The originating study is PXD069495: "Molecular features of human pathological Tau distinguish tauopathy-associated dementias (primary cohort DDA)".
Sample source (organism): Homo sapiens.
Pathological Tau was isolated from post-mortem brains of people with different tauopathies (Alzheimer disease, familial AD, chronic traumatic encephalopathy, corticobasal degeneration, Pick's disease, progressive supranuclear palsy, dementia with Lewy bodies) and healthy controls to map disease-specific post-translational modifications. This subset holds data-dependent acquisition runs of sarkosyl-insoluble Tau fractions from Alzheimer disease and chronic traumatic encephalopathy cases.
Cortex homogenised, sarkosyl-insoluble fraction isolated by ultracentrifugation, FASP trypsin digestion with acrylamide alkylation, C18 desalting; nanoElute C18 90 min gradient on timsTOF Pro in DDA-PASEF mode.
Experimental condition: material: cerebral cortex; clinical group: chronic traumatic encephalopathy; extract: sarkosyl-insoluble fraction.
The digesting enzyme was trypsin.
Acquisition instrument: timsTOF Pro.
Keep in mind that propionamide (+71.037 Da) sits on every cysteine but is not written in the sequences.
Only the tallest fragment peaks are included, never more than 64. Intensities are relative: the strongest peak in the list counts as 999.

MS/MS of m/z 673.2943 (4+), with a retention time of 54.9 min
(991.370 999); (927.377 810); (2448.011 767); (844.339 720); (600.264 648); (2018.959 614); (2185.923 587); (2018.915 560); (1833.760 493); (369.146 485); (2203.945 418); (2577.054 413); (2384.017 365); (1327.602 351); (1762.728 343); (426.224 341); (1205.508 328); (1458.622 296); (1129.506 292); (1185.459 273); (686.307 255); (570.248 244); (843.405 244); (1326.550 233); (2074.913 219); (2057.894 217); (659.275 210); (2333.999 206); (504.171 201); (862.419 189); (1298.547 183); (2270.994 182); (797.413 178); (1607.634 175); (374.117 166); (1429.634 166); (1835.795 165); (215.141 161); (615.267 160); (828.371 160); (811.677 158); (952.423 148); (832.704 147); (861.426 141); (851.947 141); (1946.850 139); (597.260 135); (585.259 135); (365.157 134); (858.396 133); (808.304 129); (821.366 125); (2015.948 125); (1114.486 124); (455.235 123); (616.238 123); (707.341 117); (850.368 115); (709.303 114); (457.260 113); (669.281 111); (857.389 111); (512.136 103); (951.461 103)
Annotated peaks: 426.224 y4; 600.264 y5; 365.157 y6^2+; 844.339 y7; 991.370 y8; 1205.508 y10; 1762.728 y14; 1833.760 y15; 1946.850 y16; 2074.913 y17; 2203.945 y18; 2448.011 y20; 2577.054 y21; 616.238 b5; 857.389 b7; 927.377 y8-64; 1607.634 y13-18; 2057.894 y17-17; 2185.923 y18-18; 2384.017 y20-64; 215.141 a2; 374.117 internal EDE
Possible identities:
1) LEDEEQLAHQYETIM[Oxidation]DECGHGR	0.99
Monoisotopic mass: 2689.1384 Da
Precursor error: +3.6 ppm
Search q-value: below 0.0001
Organism: Homo sapiens
Precursor neutral mass: 2689.148 Da
Order not fixed by the main ion series: D3-E4, H9-E12, T13-I14, G19-R22